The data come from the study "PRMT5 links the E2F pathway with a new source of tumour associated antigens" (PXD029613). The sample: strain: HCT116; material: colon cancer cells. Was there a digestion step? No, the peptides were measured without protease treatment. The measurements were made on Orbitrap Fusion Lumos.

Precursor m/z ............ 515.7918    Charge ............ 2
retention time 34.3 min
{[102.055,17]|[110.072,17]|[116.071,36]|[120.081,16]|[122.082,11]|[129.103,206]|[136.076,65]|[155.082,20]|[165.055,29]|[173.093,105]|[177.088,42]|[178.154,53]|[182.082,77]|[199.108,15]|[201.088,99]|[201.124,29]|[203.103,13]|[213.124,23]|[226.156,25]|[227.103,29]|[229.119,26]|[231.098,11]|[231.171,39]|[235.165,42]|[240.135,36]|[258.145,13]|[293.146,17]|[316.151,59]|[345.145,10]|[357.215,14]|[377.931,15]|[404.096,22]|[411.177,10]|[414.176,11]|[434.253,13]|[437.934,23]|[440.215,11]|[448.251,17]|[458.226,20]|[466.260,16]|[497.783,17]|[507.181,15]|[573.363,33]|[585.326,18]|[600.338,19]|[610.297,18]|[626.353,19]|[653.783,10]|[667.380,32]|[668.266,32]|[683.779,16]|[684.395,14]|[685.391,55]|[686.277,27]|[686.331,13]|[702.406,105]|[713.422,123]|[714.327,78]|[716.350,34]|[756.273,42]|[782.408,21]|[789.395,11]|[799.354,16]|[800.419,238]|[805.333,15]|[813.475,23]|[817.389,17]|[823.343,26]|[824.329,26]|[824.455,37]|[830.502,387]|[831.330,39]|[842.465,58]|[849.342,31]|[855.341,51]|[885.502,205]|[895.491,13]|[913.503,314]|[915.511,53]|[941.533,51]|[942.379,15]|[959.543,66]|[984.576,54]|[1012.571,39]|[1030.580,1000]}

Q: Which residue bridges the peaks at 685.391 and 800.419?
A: Observed 115.028, residue mass 115.027, matched to aspartate (D).

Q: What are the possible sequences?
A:
* AEKEKVDLV | high

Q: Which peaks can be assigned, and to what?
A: 1030.580 -> precursor, 830.502 -> y7, 913.503 -> b8, 800.419 -> b7, 885.502 -> a8, 173.093 -> a2, 702.406 -> y6, 201.088 -> b2, 959.543 -> y8, 685.391 -> b6, 941.533 -> y8-H2O, 231.171 -> y2, 573.363 -> y5, 667.380 -> b6-H2O, 813.475 -> y7-NH3, 782.408 -> b7-H2O, 458.226 -> b4, 448.251 -> b8-H2O²⁺, 102.055 -> immonium E, 684.395 -> y6-H2O, 357.215 -> int. EKV, 895.491 -> b8-H2O, 440.215 -> b4-H2O

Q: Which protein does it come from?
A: Electron transfer flavoprotein subunit beta (ETFB, P38117), residues 112 to 120.